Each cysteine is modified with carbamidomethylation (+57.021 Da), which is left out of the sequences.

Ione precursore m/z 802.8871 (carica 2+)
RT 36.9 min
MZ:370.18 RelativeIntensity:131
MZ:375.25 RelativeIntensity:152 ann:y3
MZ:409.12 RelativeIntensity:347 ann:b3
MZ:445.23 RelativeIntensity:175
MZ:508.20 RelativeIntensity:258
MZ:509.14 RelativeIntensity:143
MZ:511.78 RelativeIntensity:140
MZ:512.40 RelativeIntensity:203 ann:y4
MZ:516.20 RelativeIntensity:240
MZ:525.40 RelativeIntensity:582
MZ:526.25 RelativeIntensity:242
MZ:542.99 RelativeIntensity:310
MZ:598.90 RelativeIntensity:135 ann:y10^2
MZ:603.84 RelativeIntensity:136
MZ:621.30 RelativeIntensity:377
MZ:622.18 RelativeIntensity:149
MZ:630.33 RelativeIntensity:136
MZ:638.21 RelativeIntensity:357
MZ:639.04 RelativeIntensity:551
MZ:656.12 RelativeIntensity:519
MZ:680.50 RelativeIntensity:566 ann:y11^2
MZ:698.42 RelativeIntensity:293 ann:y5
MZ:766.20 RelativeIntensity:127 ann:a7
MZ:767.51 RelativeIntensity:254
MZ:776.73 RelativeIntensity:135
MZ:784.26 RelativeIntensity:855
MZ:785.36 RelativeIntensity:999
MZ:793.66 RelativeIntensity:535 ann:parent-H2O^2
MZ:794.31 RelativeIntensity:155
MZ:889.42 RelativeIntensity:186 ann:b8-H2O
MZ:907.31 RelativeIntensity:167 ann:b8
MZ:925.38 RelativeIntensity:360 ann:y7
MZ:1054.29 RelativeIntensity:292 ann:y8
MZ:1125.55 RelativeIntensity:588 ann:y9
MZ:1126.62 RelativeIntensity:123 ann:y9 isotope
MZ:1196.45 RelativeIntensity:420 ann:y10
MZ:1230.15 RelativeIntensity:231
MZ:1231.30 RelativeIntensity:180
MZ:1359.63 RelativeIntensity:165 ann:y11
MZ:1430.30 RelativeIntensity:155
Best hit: NMYAAENIWHSIR - very strong
Chemical formula: C71H105N21O20S
Theoretical neutral mass: 1603.7565 Da
Explained intensity: 39%
Protein match: Aldehyde-alcohol dehydrogenase (C8U37_1337, A0A2T5I843)
Residues: 81-93
Precursor neutral mass: 1603.760 Da
Residues the ladder does not order: N1-M2, N7-I8, S11-R13

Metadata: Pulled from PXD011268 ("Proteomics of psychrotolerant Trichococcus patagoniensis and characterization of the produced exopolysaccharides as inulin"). Sample origin: Trichococcus patagoniensis. Experimental condition: strain: DSM 18806T; material: cells; treatment: growth at 30 °C; extract: French press lysate, in-gel tryptic digest; fraction: gel slice b. The peptides come from proteins digested with trypsin. Mass spectrometer: LTQ Orbitrap. Fragmentation method: CID. Fragments were measured at unit resolution, so match them within 0.5 m/z.